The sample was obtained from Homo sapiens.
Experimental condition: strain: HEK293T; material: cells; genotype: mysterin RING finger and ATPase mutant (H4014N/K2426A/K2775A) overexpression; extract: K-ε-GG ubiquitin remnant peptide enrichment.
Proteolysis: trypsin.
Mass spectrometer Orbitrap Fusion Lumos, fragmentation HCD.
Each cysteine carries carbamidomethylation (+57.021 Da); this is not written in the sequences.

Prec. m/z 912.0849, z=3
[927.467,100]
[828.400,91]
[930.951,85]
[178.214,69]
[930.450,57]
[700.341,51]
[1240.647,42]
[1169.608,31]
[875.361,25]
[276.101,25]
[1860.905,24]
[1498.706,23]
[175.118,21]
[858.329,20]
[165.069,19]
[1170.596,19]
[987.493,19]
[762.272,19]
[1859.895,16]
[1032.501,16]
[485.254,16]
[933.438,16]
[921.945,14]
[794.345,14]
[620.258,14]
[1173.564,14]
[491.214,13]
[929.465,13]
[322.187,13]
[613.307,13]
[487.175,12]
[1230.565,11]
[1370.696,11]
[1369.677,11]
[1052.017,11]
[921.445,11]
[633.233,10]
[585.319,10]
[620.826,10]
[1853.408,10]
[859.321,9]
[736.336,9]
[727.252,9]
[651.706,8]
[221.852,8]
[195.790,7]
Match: M(ox)QNNEELPTYEEAK(gg)VQSQYFR [confident]
PTMs: oxidation on M1 and a diglycine remnant of ubiquitin on K14
Formula: C117H176N32O42S
Precursor error: -0.4 ppm
Bond coverage: 14 of 20
Source protein: Angiomotin (AMOT, Q4VCS5)
Location: 100-120
Measured neutral mass: 2733.233 Da
Order not fixed by the main ion series: M1-Q2, N3-E5, P8-E11
Annotation: 175.118 (y1 +R) | 322.187 (y2 +F) | 485.254 (y3 +Y) | 613.307 (y4 +Q) | 700.341 (y5 +S) | 828.400 (y6 +Q) | 927.467 (y7 +V) | 1169.608 (y8 +K(gg)) | 1240.647 (y9 +A) | 620.826 (y9++) | 1369.677 (y10 +E) | 1859.895 (y14) | 930.450 (y14++) | 276.101 (b2 +M(ox)Q) | 633.233 (b5 +NNE) | 762.272 (b6 +E) | 875.361 (b7 +L) | 921.445 (y14-H2O++) | 921.945 (y14-NH3++) | 858.329 (b7-NH3) | 487.175 (NNEE internal) | 491.214 (PTYE internal) | 620.258 (PTYEE internal) | 930.951 (y14++ isotope) | 1860.905 (y14 isotope)